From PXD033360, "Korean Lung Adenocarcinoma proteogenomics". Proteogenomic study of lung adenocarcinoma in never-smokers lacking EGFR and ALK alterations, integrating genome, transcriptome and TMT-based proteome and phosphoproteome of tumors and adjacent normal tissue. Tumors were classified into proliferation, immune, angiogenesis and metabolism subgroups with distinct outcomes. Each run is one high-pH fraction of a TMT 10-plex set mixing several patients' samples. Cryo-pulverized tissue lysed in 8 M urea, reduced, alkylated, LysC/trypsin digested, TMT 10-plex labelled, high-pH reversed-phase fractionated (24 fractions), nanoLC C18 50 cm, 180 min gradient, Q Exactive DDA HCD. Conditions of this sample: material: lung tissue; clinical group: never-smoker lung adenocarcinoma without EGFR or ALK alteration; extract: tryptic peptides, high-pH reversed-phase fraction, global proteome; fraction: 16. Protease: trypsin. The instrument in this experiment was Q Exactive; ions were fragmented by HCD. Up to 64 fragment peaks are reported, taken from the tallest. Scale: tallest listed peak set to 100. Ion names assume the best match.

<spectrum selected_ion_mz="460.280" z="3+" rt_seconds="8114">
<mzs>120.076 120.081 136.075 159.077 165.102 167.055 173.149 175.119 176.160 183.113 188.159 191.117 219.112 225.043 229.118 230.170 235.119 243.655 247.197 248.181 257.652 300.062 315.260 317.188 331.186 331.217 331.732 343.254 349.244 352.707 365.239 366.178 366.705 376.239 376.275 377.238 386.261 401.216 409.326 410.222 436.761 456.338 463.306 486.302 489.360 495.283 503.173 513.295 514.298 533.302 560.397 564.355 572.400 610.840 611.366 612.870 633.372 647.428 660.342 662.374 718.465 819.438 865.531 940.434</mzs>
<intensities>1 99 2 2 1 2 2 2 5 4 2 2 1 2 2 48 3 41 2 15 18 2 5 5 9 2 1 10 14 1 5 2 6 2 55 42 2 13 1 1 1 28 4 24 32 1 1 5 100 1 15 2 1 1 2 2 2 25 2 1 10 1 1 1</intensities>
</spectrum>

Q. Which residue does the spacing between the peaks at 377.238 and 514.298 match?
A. Spacing 137.060 -> histidine (H), residue mass 137.059.

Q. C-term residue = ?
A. Lysine, K.

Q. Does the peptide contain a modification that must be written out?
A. Yes, as follows: a TMT 6/10/11-plex tag on the N-terminus and a TMT 6/10/11-plex tag on K8.

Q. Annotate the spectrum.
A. [(120.081, "imm F"), (159.077, "int(AS)"), (191.117, "int(FA-CO)"), (219.112, "int(FA)"), (230.170, "intact tag"), (257.652, "b2(2+)"), (331.186, "b3(2+)"), (349.244, "a1"), (366.705, "b4(2+)"), (376.275, "y1"), (377.238, "b1"), (401.216, "b5-H2O(2+)"), (410.222, "b5(2+)"), (486.302, "a2"), (489.360, "y2"), (514.298, "b2"), (560.397, "y3"), (633.372, "a3"), (647.428, "y4"), (718.465, "y5"), (819.438, "b5"), (865.531, "y6")]

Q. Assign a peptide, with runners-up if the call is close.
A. (+229.16)-FHFASALK(+229.16)
How sure: very high
Could also be: none found